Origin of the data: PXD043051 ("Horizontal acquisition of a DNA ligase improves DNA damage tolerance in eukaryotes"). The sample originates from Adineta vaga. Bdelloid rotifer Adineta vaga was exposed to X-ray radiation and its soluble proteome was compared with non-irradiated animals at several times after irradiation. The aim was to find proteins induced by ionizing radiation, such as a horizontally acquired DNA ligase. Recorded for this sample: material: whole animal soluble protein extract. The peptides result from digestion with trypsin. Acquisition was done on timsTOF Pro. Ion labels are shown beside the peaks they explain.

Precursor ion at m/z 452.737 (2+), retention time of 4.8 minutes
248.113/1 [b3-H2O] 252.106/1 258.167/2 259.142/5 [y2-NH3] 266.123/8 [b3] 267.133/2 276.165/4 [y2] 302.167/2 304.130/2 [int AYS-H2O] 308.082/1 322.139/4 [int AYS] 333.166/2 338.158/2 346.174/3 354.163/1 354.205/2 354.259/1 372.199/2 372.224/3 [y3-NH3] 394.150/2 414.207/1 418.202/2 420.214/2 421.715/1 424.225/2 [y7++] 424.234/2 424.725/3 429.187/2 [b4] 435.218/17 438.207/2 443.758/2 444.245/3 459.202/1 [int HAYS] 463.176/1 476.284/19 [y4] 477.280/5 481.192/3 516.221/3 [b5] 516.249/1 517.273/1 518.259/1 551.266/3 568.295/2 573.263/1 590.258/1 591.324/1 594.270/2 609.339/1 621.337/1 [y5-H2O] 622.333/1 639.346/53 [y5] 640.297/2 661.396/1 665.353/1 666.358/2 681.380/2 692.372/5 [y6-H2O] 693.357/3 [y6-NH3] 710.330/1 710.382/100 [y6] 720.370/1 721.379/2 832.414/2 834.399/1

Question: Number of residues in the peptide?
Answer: Peptide length = 8 residues.

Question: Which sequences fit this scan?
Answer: GHAYSITR
How sure: almost certain
Competing matches: none found